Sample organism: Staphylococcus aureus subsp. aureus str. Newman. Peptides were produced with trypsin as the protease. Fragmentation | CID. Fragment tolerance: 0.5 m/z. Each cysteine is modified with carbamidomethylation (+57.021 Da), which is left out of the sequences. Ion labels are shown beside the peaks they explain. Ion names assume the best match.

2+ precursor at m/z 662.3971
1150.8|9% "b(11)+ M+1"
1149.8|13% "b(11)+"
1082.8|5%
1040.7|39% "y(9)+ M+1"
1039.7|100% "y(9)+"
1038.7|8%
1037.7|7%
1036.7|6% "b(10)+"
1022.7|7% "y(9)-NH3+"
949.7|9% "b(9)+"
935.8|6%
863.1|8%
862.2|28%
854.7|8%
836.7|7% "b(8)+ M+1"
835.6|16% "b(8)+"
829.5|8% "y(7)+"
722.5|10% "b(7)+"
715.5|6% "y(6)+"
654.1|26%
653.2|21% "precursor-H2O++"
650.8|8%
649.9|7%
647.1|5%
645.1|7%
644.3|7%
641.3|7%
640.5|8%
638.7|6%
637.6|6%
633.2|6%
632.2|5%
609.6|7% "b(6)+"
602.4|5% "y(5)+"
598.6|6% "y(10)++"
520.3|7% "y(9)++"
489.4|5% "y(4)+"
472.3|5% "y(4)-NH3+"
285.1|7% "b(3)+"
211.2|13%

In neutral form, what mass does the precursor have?
Result 1322.780 Da; calc: (m/z − 1.00728) × 2.

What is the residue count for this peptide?
Number of residues: 12.

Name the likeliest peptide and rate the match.
GARPINLLNSLR, probability 0.99